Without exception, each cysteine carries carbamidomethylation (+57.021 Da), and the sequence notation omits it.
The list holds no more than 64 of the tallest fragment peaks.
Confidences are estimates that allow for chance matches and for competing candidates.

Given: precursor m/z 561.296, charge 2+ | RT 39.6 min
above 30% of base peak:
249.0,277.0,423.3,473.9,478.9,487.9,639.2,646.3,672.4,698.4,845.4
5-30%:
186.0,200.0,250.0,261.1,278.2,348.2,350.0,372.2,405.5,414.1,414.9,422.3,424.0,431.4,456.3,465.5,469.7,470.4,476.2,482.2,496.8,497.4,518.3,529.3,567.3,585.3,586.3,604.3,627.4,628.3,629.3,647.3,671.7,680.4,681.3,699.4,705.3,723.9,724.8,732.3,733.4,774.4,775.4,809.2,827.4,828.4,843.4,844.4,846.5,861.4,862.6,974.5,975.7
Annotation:
845.4 → y7
423.3 → y7++
249.0 → a2
487.9 → y8++ or b8++
277.0 → b2
478.9 → y8-H2O++ or b8-H2O++
646.3 → y5
774.4 → y6
843.4 → b7-H2O
846.5 → y7 iso1
518.3 → y4
629.3 → y5-NH3
604.3 → b5
628.3 → y5-H2O
861.4 → b7
431.4 → b7++
261.1 → y2
974.5 → y8 or b8
348.2 → b3
732.3 → b6
775.4 → y6 iso1
647.3 → y5 iso1
586.3 → b5-H2O
476.2 → b4
862.6 → b7 iso1
733.4 → b6 iso1
372.2 → y3-H2O
Suggested sequence: FEAKQKELE 0.99
Mods: none
Explained intensity: 56%
Bonds covered: 6 of 8
Observed mass: 1120.577 Da
Residues whose order the peaks leave open: F1-E2, L8-E9

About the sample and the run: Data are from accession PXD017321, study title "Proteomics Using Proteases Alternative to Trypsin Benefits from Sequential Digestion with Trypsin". Biological source: Schizosaccharomyces pombe OY26. The sample: strain: oy26; material: whole cell lysate; extract: in-gel digest with GluC. The digest was prepared with Glu-C. For these measurements the instrument was LTQ Orbitrap Elite and fragmentation was done by CID. Low-resolution MS/MS; allow 0.5 m/z on fragment masses.